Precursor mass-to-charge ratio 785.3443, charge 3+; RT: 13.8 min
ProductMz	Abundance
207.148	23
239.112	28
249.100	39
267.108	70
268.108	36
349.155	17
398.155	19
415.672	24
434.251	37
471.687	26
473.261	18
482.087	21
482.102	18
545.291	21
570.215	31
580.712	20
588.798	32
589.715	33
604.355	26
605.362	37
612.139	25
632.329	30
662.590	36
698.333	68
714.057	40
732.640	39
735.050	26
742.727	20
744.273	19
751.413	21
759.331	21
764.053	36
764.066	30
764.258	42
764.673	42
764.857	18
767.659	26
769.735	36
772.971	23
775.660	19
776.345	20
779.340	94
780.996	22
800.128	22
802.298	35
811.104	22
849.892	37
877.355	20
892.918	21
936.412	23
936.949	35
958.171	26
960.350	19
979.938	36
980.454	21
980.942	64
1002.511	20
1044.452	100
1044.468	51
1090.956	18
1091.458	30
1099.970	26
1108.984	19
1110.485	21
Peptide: HEESSSSSEMSSSGGHFGLKMR (prob. 0.99)
Elemental formula: C94H148N30O37S2; Monoisotopic mass: 2353.0063 Da; Error: +2.0 ppm; Bonds covered: 15 of 21; Organism: Mus musculus
Assigned peaks:
434.251  y3
604.355  y5
473.261  y8^2
1002.511  y9
545.291  y10^2
588.798  y11^2
632.329  y12^2
892.918  y17^2
936.412  y18^2
979.938  y19^2
1044.452  y20^2
1108.984  y21^2
267.108  b2
570.215  b5
744.273  b7
960.350  b9
589.715  b11^2
802.298  b16^2
1099.970  y21-H2O^2
249.100  b2-H2O
580.712  b11-H2O^2
239.112  a2
779.340  precursor-H2O^3

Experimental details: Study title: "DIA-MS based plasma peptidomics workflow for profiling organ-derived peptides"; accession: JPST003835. organism=Mus musculus. Sample conditions: material: muscle; extract: endogenous peptide extract. Protease digestion: not performed. MS/MS acquired on timsTOF HT.